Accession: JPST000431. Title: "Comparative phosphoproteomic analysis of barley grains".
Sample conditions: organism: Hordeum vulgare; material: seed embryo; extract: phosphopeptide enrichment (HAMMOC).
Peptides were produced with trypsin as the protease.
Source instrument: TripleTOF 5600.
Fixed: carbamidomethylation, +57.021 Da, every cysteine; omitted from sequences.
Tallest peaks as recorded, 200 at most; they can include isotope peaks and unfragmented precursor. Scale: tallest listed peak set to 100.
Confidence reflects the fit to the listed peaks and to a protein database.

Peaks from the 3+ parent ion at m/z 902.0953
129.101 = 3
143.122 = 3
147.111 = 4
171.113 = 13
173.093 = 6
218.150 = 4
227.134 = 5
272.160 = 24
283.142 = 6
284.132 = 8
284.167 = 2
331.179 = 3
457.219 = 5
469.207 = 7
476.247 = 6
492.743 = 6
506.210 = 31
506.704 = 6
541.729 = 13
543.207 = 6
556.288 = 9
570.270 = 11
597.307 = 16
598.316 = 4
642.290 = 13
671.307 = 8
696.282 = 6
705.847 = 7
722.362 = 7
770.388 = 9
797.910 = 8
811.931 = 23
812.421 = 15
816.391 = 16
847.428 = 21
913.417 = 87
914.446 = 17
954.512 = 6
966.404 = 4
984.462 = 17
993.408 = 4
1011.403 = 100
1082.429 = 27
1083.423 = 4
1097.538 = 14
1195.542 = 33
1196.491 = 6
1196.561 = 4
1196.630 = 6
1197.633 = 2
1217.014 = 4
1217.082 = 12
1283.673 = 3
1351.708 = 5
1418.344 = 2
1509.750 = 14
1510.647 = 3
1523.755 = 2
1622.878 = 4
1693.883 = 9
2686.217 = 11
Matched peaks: 129.10 y1-H2O+ | 147.11 y1+ | 171.11 b2+ | 173.09 internal-AT | 218.15 y2+ | 272.16 b3+ | 283.14 internal-PAN | 457.22 y9-H3PO4++ | 492.74 y10-H3PO4++ | 506.21 y9++ | 541.73 y10++ | 642.29 internal-PGECVV | 705.85 b13++ | 722.36 b7-H2O+ | 811.93 b15++ | 847.43 b16++ | 913.42 y9-H3PO4+ | 984.46 y10-H3PO4+ | 993.41 y9-H2O+ | 1011.40 y9+ | 1082.43 y10+ | 1083.42 y10+ M+1 | 1097.54 y11-H3PO4+ | 1195.54 y11+ | 1196.63 y12-H3PO4+ | 1197.63 y12-H3PO4+ M+1 | 1217.08 y22++ | 1509.75 b14+ | 1693.88 b16+
Best candidate: VATPANWKPGECVVIAPGVS[Phospho]DEEAK
Chance of being right: 0.90
Intensity explained: 70%
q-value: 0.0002